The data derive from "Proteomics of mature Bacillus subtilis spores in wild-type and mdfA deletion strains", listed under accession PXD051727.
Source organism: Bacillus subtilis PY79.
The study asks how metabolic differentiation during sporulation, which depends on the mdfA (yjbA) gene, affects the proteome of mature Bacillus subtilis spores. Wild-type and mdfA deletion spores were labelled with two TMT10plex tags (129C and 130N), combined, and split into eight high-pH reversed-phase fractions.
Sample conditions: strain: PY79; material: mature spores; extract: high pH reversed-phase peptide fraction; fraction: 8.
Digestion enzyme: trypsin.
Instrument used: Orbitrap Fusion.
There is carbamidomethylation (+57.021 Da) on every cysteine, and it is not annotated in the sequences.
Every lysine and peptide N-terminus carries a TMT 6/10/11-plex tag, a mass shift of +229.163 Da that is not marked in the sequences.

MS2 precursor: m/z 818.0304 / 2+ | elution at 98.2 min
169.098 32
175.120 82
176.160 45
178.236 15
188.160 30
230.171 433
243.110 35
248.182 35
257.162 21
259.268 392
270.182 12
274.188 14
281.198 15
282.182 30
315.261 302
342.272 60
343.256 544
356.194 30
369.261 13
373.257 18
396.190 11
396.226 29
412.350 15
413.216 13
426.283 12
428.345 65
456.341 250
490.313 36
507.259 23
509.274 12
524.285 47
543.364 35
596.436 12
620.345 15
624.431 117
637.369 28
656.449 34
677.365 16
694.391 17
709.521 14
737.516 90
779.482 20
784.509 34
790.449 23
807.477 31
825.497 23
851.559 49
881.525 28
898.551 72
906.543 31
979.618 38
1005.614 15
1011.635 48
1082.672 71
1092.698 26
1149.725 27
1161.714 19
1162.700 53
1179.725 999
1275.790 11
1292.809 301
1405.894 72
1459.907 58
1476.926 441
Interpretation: IIPAINQLGLVVR
Certainty: 99%
Mods: only the fixed ones | Molecular formula: C73[13C]4H136N19[15N]O18 | Mass error: +1.0 ppm | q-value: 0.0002 | Source protein: Protein-arginine kinase (mcsB, P37570) | Position in protein: 195-207 | Residues the ladder does not order: none
Peak labels: PA internal = 169.098, y1+ = 175.120, tag ion = 230.171, NQ internal = 243.110, y2-NH3+ = 257.162, GLV internal = 270.182, y2+ = 274.188, IPA internal = 282.182, a1+ = 315.261, b1+ = 343.256, INQ internal = 356.194, y3+ = 373.257, PAIN internal = 396.226, NQLG internal = 413.216, a2+ = 428.345, b2+ = 456.341, PAINQ internal = 524.285, y5+ = 543.364, a4+ = 596.436, b4+ = 624.431, PAINQL internal = 637.369, y6+ = 656.449, a5+ = 709.521, b5+ = 737.516, y7+ = 784.509, b6+ = 851.559, y8-NH3+ = 881.525, y8+ = 898.551, b7+ = 979.618, y9+ = 1011.635, y10+ = 1082.672, b8+ = 1092.698, b9+ = 1149.725, y11-NH3+ = 1162.700, y11+ = 1179.725, y12-NH3+ = 1275.790, y12+ = 1292.809